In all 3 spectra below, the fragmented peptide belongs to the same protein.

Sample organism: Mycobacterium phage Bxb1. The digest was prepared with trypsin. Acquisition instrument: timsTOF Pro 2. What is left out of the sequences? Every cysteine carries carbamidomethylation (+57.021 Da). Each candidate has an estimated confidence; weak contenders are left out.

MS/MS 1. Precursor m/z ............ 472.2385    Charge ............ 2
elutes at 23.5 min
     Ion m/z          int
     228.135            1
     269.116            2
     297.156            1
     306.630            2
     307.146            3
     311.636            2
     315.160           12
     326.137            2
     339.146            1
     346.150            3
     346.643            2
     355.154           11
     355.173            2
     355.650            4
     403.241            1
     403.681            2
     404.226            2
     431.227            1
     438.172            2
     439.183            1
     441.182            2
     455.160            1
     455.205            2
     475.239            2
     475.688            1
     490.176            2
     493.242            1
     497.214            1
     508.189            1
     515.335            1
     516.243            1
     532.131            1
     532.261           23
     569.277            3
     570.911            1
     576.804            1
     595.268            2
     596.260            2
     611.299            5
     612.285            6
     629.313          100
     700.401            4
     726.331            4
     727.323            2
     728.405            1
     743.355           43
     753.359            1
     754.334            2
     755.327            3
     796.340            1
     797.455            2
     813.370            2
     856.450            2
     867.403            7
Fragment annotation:
LN internal	228.135
b3-H2O	297.156
y5++	315.160
PGNW internal	455.205
y3	475.239
y4	532.261
y5-NH3	612.285
y5	629.313
y6-NH3	726.331
y6	743.355
Candidate: SLNPGNWR
Match probability: 99%

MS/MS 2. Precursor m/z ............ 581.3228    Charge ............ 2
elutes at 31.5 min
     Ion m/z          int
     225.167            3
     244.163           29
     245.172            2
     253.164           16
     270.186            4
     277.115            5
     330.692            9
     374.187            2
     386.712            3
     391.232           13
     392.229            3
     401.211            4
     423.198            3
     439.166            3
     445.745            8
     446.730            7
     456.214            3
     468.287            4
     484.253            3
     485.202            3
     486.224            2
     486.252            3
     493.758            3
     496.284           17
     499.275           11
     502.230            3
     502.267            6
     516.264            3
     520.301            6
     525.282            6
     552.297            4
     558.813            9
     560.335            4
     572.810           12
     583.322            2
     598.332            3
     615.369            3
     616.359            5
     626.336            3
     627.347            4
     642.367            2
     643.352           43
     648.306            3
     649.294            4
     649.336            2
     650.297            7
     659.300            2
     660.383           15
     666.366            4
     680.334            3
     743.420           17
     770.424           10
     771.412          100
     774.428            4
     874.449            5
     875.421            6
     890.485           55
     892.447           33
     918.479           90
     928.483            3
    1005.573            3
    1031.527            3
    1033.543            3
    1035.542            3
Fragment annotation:
y2	244.163
b2-NH3	253.164
EF internal	277.115
y3	391.232
FQF internal	423.198
y7++	446.730
a4	468.287
b4	496.284
PEFQ internal	502.230
y4-NH3	502.267
y8-NH3++	516.264
precursor-NH3++	572.810
b5	643.352
PEFQF internal	649.294
y5-NH3	649.336
y5	666.366
a6	743.420
b6	771.412
y7-H2O	874.449
y7-NH3	875.421
a7	890.485
y7	892.447
b7	918.479
y8-NH3	1031.527
Candidate: LRPEFQFPK
Match probability: 99%

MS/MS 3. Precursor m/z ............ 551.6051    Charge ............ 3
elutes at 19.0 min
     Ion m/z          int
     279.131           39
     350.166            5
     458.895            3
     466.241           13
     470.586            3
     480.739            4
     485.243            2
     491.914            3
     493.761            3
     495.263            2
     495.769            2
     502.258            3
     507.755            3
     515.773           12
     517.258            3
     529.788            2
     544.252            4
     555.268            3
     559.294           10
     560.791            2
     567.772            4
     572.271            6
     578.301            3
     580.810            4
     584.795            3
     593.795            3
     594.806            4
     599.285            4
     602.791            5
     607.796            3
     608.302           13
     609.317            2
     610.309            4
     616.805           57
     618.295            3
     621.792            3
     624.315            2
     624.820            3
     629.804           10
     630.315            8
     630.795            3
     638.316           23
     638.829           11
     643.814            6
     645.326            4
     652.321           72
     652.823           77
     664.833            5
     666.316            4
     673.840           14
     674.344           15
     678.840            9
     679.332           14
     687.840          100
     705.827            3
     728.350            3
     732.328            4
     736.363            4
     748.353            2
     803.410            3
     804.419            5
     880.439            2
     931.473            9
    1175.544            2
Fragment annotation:
y2	279.131
y3	350.166
b8++	466.241
b9++	515.773
b5-NH3	544.252
b10++	559.294
b11-H2O++	607.796
b11-NH3++	608.302
b11++	616.805
b12-NH3++	643.814
b12++	652.321
b12++ 13C	652.823
b13-H2O++	678.840
b13-NH3++	679.332
b13++	687.840
b14++	736.363
b7	803.410
b8	931.473
Candidate: AKHSHEIQVSDAAPY
Match probability: 99%

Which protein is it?
Minor tail protein (25, Q9B096).

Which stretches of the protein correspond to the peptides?
LRPEFQFPK (146-154), SLNPGNWR (198-205), AKHSHEIQVSDAAPY (504-518).

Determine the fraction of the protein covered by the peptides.
32 of 600 residues (5%).